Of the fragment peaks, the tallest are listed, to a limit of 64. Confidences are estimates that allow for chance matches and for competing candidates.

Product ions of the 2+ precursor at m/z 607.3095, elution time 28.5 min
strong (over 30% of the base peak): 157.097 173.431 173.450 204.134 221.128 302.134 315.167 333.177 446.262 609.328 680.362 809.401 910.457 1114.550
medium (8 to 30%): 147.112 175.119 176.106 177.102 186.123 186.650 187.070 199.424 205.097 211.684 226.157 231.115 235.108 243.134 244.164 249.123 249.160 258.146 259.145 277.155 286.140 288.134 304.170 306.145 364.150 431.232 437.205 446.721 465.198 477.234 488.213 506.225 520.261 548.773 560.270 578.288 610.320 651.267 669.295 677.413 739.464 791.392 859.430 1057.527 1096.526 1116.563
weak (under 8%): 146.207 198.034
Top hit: VGFTEAYLEGK (99%)
Modified residues: none
Calculated mass: 1212.6027 Da
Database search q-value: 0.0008
Species: Clostridioides difficile
Observed mass: 1212.604 Da
Fragment ions:
147.112	y1+
157.097	b2+
177.102	internal GF-CO
186.123	y2-H2O+
187.070	internal EG
204.134	y2+
205.097	internal GF
221.128	internal FT-CO
231.115	internal FT-H2O
235.108	internal AY
243.134	internal LE
249.123	internal FT
249.160	internal YL-CO
277.155	internal YL
288.134	internal GFT-H2O
302.134	internal TEA
304.170	b3+
306.145	internal GFT
315.167	y3-H2O+
333.177	y3+
364.150	internal EAY
446.262	y4+
446.721	y8-H2O++
465.198	internal TEAY
477.234	internal EAYL
520.261	y9-H2O++
548.773	y10-H2O++
609.328	y5+
680.362	y6+
791.392	y7-H2O+
809.401	y7+
910.457	y8+
1057.527	y9+
1096.526	y10-H2O+
1114.550	y10+

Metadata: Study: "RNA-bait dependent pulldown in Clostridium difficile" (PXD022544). Sample organism: Clostridioides difficile 630. Recorded for this sample: strain: 630; material: cell lysate; extract: RNA-bait pull-down eluate (streptavidin beads). Peptides were produced with trypsin as the protease. How were the spectra acquired? On Orbitrap Fusion, using HCD.